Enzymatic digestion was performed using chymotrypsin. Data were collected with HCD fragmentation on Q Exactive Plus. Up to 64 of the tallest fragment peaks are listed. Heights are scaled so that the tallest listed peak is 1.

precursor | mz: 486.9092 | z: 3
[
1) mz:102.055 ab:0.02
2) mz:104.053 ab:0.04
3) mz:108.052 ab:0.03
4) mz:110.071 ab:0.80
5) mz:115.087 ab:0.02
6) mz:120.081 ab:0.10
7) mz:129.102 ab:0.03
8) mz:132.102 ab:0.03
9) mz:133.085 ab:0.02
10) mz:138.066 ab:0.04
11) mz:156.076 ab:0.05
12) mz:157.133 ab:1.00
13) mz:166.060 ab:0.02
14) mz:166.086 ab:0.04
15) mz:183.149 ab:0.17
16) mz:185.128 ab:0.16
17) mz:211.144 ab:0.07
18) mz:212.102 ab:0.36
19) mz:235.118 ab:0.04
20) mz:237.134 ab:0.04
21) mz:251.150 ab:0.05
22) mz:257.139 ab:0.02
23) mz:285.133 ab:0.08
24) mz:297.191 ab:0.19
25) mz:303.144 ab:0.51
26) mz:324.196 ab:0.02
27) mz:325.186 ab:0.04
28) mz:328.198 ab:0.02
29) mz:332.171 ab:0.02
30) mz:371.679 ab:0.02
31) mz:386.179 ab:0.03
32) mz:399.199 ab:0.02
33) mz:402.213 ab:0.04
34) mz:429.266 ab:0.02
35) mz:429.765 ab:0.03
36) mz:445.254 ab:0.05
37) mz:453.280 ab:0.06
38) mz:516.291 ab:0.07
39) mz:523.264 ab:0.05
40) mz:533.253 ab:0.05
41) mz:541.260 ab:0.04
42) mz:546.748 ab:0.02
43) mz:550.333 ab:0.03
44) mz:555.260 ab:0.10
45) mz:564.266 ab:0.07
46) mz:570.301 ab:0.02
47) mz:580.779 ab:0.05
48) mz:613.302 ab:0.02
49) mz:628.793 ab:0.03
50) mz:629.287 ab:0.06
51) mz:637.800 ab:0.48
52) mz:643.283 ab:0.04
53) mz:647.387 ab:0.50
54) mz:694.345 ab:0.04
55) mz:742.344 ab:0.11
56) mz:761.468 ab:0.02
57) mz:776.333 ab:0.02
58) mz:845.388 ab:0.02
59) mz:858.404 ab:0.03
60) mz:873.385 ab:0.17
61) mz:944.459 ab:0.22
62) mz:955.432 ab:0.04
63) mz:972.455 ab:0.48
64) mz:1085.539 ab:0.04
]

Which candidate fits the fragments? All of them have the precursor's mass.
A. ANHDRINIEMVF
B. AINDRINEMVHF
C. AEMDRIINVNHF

B, i.e. AINDRINEMVHF. How many b and y ions match? 2 for A, 11 for B and 3 for C.

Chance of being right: 99%
Peak annotations: 157.133 (a2); 110.071 (imm H); 303.144 (y2); 637.800 (y10^2); 185.128 (b2); 120.081 (imm F); 285.133 (y2-18); 629.287 (y10-17^2); 580.779 (y9^2); 523.264 (y8^2); 533.253 (y4); 402.213 (y3); 104.053 (imm M); 166.086 (y1); 237.134 (internal VH); 694.345 (y11^2); 628.793 (y10-18^2); 386.179 (internal NDR); 102.055 (imm E); 570.301 (b5); 776.333 (y6)